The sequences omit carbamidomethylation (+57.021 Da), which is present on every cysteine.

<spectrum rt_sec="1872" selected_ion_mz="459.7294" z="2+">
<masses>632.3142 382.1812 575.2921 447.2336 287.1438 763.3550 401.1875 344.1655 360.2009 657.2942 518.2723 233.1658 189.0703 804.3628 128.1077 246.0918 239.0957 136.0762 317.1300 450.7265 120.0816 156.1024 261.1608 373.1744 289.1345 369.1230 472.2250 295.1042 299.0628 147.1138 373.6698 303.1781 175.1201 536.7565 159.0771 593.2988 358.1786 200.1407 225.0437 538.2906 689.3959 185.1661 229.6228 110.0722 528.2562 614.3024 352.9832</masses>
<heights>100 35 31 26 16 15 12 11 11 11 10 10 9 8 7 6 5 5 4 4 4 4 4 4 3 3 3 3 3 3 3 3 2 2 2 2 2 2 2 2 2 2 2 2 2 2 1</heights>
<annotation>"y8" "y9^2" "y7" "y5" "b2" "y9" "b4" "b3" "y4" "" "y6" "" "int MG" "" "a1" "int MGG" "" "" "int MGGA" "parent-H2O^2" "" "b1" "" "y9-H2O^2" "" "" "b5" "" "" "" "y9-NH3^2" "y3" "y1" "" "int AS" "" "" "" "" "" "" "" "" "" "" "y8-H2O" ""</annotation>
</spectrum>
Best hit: [Acetyl]-LMGGASGGAR
Reliability: almost certain
Could also be: none in contention
Modifications: acetylation on the N-terminus
Calculated mass: 917.4389 Da
Intensity explained: 79%
Bonds covered: 8 of 9
From protein: Basal cell adhesion molecule (BCAM, P50895)
Location: 609-618
Precursor neutral mass: 917.444 Da

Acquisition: Source organism: Homo sapiens. Peptides were fragmented with HCD.